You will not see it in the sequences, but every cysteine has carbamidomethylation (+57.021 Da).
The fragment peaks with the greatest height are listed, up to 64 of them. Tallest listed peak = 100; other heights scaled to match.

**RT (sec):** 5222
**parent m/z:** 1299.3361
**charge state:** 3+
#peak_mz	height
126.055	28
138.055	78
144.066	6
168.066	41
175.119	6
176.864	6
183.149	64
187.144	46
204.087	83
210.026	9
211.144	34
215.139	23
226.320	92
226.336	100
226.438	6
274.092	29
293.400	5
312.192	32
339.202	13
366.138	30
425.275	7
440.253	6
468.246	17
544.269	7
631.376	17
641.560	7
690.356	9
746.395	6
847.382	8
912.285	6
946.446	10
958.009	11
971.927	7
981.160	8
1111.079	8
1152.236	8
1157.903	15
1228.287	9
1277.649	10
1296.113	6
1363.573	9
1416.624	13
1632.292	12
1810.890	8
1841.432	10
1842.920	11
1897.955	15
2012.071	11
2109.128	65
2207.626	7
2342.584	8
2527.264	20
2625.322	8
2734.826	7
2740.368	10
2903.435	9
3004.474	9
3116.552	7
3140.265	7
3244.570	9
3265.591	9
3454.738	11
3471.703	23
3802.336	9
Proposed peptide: TLPIPLQETYDVCEQPPPLNVLTPYRDDGKEGLK [high, 90%]
Mass error: +3.9 ppm
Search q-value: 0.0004
From protein: Actin-binding protein WASF1 (Wasf1, Q5BJU7)
Residues: 116-149
Residues the ladder does not order: P5-E8, V12-Q15, P18-T23, P24-D27, G29-K34
Fragment matches:
a2: 187.144
b2: 215.139
b3: 312.192
PLQ internal: 339.202
b4: 425.275
PLQE internal: 468.246
y6: 631.376
y7: 746.395
y17 2+: 958.009
y11: 1277.649
y32 2+: 1841.432
y33 2+: 1897.955
y18: 2012.071
y19: 2109.128
y23: 2625.322
y24: 2740.368
y25: 2903.435
y26: 3004.474
y28-NH3: 3244.570
b28: 3265.591
y30-NH3: 3454.738
y30: 3471.703

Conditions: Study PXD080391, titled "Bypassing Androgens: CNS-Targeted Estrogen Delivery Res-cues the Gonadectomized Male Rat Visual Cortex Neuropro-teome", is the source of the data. Organism(s): Rattus norvegicus. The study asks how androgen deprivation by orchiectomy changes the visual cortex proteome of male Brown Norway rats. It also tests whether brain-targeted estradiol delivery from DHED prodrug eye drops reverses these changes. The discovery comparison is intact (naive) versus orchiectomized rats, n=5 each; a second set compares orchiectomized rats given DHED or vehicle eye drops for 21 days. The sample: strain: Brown Norway; material: visual cortex. Proteins were digested with trypsin. The data come from Orbitrap Exploris 480.